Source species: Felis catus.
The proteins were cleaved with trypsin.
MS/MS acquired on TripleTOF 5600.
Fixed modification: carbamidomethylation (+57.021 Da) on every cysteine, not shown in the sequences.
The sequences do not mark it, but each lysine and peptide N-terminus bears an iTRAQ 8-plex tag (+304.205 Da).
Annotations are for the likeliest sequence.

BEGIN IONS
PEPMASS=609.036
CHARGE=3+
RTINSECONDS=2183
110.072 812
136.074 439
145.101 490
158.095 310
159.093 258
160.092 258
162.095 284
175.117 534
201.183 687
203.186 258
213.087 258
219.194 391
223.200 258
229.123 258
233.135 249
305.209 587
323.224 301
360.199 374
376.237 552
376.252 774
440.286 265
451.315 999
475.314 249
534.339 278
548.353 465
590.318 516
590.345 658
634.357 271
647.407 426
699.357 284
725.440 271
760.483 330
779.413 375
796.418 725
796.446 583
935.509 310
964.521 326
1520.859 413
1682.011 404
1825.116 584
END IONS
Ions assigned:
175.117  y1 +R
360.199  y3 +QG
796.418  y7
725.440  y13^2+
376.252  b1 +A
647.407  b4 +ITG
760.483  b5 +I
158.095  y1-NH3
779.413  y7-NH3
935.509  y8-NH3
Proposed peptides:
1. AITGILRPPLEQGR, probability 0.90
Elemental formula: C74[13C]7H141N24[15N]O22
Calculated monoisotopic mass: 1824.0888 Da
Share of listed intensity explained: 26%
Backbone bonds with an ion: 6 of 13
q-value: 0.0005
Neutral mass: 1824.086 Da
Residues whose order the peaks leave open: I2-G4, L6-R7, P8-E11, Q12-G13